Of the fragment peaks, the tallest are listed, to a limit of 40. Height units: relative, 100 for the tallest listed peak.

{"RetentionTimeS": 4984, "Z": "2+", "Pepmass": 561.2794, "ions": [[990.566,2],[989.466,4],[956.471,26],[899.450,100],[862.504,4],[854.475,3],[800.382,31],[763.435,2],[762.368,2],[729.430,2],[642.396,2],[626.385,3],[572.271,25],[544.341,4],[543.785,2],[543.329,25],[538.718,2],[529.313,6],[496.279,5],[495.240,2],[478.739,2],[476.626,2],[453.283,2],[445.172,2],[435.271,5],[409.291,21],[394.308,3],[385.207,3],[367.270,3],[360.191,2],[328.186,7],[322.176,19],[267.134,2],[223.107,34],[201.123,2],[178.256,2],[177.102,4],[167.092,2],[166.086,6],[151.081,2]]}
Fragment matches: 166.086 -> y1 +F, 223.107 -> y2 +G, 322.176 -> y3 +V, 762.368 -> y7, 360.191 -> b3 +VPY, 572.271 -> b5 +PD, 800.382 -> b7 +DL, 899.450 -> b8 +V, 956.471 -> b9 +G, 328.186 -> int DLV, 385.207 -> int DLVG
Putative IDs:
1. VPYPDDLVGF	confident, 99%
Mods: none; Formula: C54H76N10O16; Calculated mass: 1120.5441 Da; Matched intensity: 68%; Bonds covered: 5 of 9; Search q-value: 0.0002; Residues the ladder does not order: V1-Y3, P4-D5, D6-L7

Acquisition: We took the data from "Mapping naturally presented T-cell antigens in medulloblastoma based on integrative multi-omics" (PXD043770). Sample organism: Homo sapiens. Sample details: material: brain tumor tissue; clinical group: medulloblastoma; extract: HLA class I immunoprecipitation (W6/32). Digestion protocol: none (no protease). Setup: Orbitrap Fusion Lumos, CID.